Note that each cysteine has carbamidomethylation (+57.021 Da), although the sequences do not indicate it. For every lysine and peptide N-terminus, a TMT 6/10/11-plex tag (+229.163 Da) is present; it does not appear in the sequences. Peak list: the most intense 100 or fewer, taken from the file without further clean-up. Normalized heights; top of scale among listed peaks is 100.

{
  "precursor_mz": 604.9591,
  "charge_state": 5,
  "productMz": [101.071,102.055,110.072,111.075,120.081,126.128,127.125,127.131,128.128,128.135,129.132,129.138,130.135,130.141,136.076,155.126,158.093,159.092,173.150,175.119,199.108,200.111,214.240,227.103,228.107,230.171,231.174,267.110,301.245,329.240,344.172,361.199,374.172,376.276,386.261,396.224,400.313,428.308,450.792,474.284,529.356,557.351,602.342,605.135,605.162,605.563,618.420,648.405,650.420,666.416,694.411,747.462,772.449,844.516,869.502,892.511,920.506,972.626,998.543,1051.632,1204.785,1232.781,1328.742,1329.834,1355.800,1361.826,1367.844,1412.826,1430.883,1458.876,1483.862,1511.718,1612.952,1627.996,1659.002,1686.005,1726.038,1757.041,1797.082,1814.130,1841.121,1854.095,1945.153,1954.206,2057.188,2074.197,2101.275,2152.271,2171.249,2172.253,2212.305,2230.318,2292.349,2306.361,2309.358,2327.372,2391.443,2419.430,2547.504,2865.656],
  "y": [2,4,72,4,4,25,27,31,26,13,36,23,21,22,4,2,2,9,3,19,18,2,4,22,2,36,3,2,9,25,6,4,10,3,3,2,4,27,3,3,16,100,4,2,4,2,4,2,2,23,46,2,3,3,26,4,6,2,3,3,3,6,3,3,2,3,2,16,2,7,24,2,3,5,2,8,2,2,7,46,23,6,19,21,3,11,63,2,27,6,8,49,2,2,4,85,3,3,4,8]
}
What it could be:
#1 VVEHPEFLKAGKEPGLQIWR | 0.99
Modifications: only the fixed ones
Calculated mass: 3019.7580 Da
Error: +0.4 ppm
Explained intensity: 82%
Bonds covered: 19 of 19
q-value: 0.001
Order not shown by the fragments: none
Peak annotations: immonium Q = 101.071 | immonium E = 102.055 | immonium H = 110.072 | immonium H iso1 = 111.075 | immonium F = 120.081 | reporter ion = 126.128 | reporter ion = 127.125 | reporter ion = 127.131 | reporter ion = 128.128 | reporter ion = 128.135 | reporter ion = 129.132 | reporter ion = 129.138 | reporter ion = 130.135 | reporter ion = 130.141 | y1-NH3 = 158.093 | immonium W = 159.092 | y1 = 175.119 | int(PE-CO) = 199.108 | int(PE-CO) iso1 = 200.111 | int(PE) = 227.103 | int(PE) iso1 = 228.107 | tag ion = 230.171 | tag ion iso1 = 231.174 | int(EH) = 267.110 | a1 = 301.245 | b1 = 329.240 | y2-NH3 = 344.172 | y2 = 361.199 | int(PEF) = 374.172 | int(PGLQ) = 396.224 | a2 = 400.313 | b2 = 428.308 | y3 = 474.284 | a3 = 529.356 | b3 = 557.351 | y4 = 602.342 | int(FLK) = 618.420 | a4 = 666.416 | b4 = 694.411 | int(EFLK) = 747.462 | y6 = 772.449 | int(PEFLK) = 844.516 | y7 = 869.502 | a6 = 892.511 | b6 = 920.506 | y8 = 998.543 | y9 = 1355.800 | y10 = 1412.826 | y11 = 1483.862 | y12 = 1841.121 | y13 = 1954.206 | y14 = 2101.275 | b13 = 2152.271 | y15-H2O = 2212.305 | y15 = 2230.318 | b15 = 2306.361 | y16-H2O = 2309.358 | y16 = 2327.372 | a16 = 2391.443 | b16 = 2419.430 | b17 = 2547.504

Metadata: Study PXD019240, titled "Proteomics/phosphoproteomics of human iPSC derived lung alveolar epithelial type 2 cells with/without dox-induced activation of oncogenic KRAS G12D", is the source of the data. The biological material was derived from Homo sapiens. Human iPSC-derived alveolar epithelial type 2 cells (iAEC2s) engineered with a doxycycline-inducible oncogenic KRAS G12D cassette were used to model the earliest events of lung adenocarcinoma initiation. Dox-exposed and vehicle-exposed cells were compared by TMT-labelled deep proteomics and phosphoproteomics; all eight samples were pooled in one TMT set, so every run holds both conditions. Sample conditions: strain: iPSC line with NKX2-1 GFP and SFTPC tdTomato reporters; material: iPSC-derived alveolar epithelial type 2 cells; genotype: doxycycline-inducible KRAS G12D in AAVS1; extract: whole proteome; tmt mix: doxycycline vs vehicle. The enzyme used for digestion was trypsin. Which instrument? Q Exactive HF-X. The peak lists were processed by MaxQuant, which moves fragments of known charge to their 1+ m/z.